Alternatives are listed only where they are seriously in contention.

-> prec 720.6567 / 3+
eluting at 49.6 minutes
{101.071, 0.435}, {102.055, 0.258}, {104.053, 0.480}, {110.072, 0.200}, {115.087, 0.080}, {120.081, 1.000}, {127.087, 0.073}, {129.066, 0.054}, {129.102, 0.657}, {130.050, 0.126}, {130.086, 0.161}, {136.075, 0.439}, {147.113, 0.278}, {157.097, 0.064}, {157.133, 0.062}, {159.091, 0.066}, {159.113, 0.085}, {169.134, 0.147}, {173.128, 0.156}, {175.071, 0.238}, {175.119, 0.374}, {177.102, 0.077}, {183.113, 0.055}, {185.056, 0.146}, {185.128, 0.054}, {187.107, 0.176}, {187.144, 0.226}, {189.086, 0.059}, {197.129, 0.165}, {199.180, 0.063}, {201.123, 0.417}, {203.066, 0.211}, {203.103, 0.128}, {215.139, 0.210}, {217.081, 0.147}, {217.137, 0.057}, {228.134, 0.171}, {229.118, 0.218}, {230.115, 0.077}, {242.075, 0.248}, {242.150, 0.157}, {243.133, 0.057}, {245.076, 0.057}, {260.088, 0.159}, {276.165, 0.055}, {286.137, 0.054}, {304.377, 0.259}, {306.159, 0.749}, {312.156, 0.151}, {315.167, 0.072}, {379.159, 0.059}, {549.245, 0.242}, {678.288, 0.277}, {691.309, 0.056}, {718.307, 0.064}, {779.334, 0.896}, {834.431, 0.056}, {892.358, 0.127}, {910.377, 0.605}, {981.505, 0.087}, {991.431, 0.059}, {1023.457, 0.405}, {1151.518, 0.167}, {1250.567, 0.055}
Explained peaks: 120.081 -> imm. F, 779.334 -> y6, 306.159 -> y2, 910.377 -> b9, 104.053 -> imm. M, 101.071 -> imm. Q, 201.123 -> LS internal, 1023.457 -> y8, 175.119 -> y1, 678.288 -> y5, 102.055 -> imm. E, 242.075 -> b3-H2O, 549.245 -> y4, 175.071 -> a2, 187.144 -> TL-CO internal, 203.066 -> b2, 215.139 -> TL internal, 187.107 -> SV internal, 228.134 -> VQ internal, 1151.518 -> y9, 197.129 -> TL-H2O internal, 260.088 -> b3, 242.150 -> QL internal, 173.128 -> LS-CO internal, 217.081 -> DT internal, 185.056 -> b2-H2O, 892.358 -> b9-H2O, 159.113 -> SV-CO internal, 315.167 -> SVQ internal, 718.307 -> b7-H2O, 189.086 -> DT-CO internal, 991.431 -> b10-H2O, 183.113 -> LS-H2O internal
Rank 1: DSGFDTLSSVQLMTEQDMR
P(correct): 99%
PTMs: none; Elemental formula: C88H142N24O35S2; Calculated mass: 2158.9511 Da; Matched intensity: 70%; Backbone bonds with an ion: 10 of 18; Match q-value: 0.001; Protein: Thioredoxin domain-containing protein (PCOR1329_LOCUS60672, A0ABN9VS78)

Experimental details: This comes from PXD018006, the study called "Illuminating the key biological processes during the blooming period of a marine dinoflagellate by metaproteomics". The sample is from Prorocentrum donghaiense. Conditions of this sample: material: cells (field phytoplankton); setting: coastal sea, dinoflagellate bloom area; extract: tryptic peptides, high-pH reversed-phase fraction. Protein digestion was performed with trypsin. MS/MS on Q Exactive HF, fragmentation by HCD.